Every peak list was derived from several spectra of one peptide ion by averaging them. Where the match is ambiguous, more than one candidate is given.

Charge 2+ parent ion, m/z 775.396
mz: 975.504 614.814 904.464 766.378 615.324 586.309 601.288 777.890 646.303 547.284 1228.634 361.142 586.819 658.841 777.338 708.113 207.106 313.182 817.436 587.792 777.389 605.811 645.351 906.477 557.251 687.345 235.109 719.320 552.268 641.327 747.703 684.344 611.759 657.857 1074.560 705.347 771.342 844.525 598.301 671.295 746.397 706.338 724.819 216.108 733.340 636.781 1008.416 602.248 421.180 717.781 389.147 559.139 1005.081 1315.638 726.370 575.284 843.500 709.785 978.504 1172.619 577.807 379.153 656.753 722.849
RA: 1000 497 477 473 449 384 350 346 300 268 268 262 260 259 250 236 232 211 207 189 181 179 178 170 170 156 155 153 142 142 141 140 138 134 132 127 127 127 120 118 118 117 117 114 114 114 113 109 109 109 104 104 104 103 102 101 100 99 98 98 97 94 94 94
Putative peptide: AYSGPVASATNSVTPK - secure, 99%
Modified residues: none | Monoisotopic mass: 1548.7784 Da | Residues the ladder does not order: A1-Y2, N11-K16
Peak labels: 645.351 is y(6), 746.397 is y(7), 817.436 is y(8), 904.464 is y(9), 975.504 is y(10), 1074.560 is y(11), 586.309 is y(12)^2, 1228.634 is y(13), 614.814 is y(13)^2, 1315.638 is y(14), 235.109 is b(2), 379.153 is b(4), 575.284 is b(6), 646.303 is b(7), 733.340 is b(8), 577.807 is y(12)-17^2, 605.811 is y(13)-18^2, 361.142 is b(4)-18, 557.251 is b(6)-18, 207.106 is a(2), 547.284 is a(6), 705.347 is a(8), 766.378 is precursor-18^2, 586.819 is y(12)^2 iso1, 615.324 is y(13)^2 iso1

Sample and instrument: Species: Zea mays. Frag. method: CID.